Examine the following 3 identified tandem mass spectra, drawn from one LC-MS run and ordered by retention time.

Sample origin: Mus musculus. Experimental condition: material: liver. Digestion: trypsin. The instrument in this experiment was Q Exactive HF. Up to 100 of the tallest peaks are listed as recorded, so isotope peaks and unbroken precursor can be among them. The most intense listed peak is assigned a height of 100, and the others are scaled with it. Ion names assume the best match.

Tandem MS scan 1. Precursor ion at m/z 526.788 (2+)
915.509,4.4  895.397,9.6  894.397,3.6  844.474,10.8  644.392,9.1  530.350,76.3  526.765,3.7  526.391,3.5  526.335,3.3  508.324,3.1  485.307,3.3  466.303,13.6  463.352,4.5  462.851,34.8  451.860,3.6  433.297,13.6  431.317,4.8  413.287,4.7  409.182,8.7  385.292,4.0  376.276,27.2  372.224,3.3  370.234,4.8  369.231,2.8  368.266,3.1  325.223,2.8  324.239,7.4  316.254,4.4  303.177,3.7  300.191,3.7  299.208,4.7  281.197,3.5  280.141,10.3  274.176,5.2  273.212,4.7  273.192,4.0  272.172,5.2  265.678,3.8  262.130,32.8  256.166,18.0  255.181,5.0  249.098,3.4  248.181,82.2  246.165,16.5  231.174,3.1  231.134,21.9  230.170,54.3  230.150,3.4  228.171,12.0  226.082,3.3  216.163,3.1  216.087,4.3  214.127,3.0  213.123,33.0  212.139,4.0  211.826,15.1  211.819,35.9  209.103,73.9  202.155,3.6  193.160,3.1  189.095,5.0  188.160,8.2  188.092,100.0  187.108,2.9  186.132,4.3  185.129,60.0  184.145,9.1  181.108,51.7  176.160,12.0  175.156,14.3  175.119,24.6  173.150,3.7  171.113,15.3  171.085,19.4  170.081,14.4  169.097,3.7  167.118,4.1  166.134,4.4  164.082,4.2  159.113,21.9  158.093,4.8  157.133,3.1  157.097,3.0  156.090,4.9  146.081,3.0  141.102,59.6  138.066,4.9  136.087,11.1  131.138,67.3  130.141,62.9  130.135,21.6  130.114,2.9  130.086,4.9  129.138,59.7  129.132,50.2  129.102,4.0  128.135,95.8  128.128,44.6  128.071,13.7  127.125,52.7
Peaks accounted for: y1 376.276 | y2 433.297 | y3 530.350 | y4 644.392 | y6 844.474 | y7 915.509 | b2 209.103 | b3 280.141 | b4 409.182 | b3-H2O 262.130 | a2 181.108 | cleaved tag 230.170 | reporter ion 127.125 | reporter ion 128.128 | reporter ion 128.135 | reporter ion 129.132 | reporter ion 129.138 | reporter ion 130.135 | reporter ion 130.141 | reporter ion 131.138 | cleaved tag+i 231.174
Putative IDs:
* HAAENPGK[+229.1629], confident, 99%

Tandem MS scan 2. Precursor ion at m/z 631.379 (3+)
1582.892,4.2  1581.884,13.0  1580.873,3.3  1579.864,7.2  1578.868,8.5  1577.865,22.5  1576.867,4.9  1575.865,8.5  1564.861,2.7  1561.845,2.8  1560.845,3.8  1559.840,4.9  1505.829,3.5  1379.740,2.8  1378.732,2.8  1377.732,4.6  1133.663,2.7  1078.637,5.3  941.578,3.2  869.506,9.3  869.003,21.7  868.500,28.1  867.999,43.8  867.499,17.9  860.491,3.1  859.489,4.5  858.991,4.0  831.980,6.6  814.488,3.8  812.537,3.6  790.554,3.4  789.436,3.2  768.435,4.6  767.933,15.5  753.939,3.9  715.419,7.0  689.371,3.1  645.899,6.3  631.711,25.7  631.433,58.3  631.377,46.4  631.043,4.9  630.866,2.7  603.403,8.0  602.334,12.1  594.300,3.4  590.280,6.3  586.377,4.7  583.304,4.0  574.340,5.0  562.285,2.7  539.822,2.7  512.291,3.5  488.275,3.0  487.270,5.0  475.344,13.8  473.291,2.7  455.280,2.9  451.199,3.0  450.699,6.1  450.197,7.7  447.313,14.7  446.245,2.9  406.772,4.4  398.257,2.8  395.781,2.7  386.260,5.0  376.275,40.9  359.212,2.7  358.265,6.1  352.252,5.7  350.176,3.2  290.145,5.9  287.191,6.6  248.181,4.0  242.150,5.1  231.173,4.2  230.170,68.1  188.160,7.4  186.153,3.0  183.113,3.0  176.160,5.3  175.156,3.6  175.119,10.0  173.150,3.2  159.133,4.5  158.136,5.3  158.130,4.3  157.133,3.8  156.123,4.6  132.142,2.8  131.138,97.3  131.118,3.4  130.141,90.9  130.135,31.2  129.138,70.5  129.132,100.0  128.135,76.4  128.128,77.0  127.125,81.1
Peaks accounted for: y1 376.275 | y3 790.554 | y3²⁺ 395.781 | y4 941.578 | y5 1078.637 | y5²⁺ 539.822 | y7²⁺ 645.899 | y9²⁺ 753.939 | b1 287.191 | b2 386.260 | b3 473.291 | b4 602.334 | b5 715.419 | b6 814.488 | b3-H2O 455.280 | a2 358.265 | a4 574.340 | p³⁺ 631.377 | cleaved tag 230.170 | reporter ion 127.125 | reporter ion 128.128 | reporter ion 128.135 | reporter ion 129.132 | reporter ion 129.138 | reporter ion 130.135 | reporter ion 130.141 | reporter ion 131.138 | reporter ion+i 132.142 | cleaved tag+i 231.173 | p³⁺+i 631.711
Putative IDs:
* [+229.1629]-GVSEIVHEGK[+229.1629]K[+229.1629] with a sodium ion in place of a proton (+21.982 Da) (unlocalised), probable, 90%

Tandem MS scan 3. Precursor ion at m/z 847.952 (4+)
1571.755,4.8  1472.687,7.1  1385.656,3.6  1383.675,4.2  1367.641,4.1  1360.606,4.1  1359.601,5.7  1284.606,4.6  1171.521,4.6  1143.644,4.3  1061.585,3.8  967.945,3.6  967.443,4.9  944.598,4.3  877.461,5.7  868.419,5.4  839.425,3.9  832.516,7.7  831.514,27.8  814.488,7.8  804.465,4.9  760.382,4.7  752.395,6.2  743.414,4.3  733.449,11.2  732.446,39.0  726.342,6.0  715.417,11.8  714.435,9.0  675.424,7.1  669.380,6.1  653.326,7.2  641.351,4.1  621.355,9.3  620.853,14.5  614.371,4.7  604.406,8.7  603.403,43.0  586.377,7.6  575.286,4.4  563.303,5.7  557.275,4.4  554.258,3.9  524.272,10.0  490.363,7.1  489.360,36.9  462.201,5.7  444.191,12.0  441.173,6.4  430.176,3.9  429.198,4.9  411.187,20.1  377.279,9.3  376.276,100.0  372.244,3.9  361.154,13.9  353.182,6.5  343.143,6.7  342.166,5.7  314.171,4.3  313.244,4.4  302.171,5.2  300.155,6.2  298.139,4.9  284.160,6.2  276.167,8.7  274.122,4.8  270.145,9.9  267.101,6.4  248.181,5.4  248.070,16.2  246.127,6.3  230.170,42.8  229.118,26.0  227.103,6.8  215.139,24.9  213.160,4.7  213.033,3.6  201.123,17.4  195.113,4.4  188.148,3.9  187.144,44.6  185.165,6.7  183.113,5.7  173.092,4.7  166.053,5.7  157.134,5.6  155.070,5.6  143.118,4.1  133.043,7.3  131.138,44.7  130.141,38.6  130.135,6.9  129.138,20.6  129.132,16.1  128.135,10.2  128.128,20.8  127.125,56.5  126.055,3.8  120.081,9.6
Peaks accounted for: y1 376.276 | y2 489.360 | y3 603.403 | y4 732.446 | y5 831.514 | y6 944.598 | b2 215.139 | b3 302.171 | b4 462.201 | b5 575.286 | b19²⁺ 967.443 | y3-NH3 586.377 | y4-H2O 714.435 | y4-NH3 715.417 | y5-NH3 814.488 | b3-H2O 284.160 | b4-H2O 444.191 | b5-H2O 557.275 | a2 187.144 | int LS-H2O 183.113 | int LV-CO 185.165 | int LS 201.123 | int LV 213.160 | int DL 229.118 | int C[+57.0215]L-CO 246.127 | int SC[+57.0215] 248.070 | int C[+57.0215]L 274.122 | int VEA 300.155 | int EAI 314.171 | int LSC[+57.0215]-H2O 343.143 | int LSC[+57.0215] 361.154 | int HSTD 441.173 | imm(C(cam)) 133.043 | cleaved tag 230.170 | reporter ion 127.125 | reporter ion 128.128 | reporter ion 128.135 | reporter ion 129.132 | reporter ion 129.138 | reporter ion 130.135 | reporter ion 130.141 | reporter ion 131.138 | a2+i 188.148 | y1+i 377.279 | y2+i 490.363 | y3+i 604.406 | y4+i 733.449 | y5+i 832.516 | b19²⁺+i 967.945
Putative IDs:
* TLSC[+57.0215]LSTSTDAASVVHSTDLVVEAIVENLK[+229.1629], probable, 90%